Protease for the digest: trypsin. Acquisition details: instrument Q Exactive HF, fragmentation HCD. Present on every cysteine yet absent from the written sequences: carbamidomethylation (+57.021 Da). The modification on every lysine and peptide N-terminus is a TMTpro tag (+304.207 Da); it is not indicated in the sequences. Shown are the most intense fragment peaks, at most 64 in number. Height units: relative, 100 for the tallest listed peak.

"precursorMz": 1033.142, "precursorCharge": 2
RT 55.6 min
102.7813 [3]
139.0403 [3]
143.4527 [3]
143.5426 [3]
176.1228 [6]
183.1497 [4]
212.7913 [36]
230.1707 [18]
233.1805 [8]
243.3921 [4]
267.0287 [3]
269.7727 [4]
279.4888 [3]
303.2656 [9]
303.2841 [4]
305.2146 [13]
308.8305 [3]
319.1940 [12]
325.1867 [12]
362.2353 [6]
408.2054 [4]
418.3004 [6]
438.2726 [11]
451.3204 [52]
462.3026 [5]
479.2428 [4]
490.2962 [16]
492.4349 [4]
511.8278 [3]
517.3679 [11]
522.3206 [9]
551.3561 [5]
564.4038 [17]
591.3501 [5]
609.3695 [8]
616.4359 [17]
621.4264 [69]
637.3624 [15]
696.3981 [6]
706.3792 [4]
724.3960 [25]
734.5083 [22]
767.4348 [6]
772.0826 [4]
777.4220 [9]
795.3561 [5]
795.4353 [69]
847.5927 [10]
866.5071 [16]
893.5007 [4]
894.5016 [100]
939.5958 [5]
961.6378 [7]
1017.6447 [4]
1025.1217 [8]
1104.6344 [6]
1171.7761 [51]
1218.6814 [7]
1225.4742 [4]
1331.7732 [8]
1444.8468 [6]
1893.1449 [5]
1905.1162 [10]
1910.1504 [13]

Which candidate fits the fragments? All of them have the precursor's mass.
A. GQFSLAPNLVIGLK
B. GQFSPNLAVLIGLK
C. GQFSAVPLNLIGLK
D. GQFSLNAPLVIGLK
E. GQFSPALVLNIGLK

C

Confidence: confident, 99%
Annotation: 451.32 y1, 564.40 y2, 621.43 y3, 734.51 y4, 847.59 y5, 961.64 y6, 1171.78 y8, 362.24 b1, 490.30 b2, 637.36 b3, 724.40 b4, 795.44 b5, 894.50 b6, 1104.63 b8, 1218.68 b9, 1331.77 b10, 1444.85 b11, 706.38 b4-H2O, 777.42 b5-H2O, 462.30 a2, 609.37 a3, 696.40 a4, 767.43 a5, 866.51 a6, 325.19 internal PLN, 438.27 internal PLNL, 551.36 internal PLNLI, 305.21 intact tag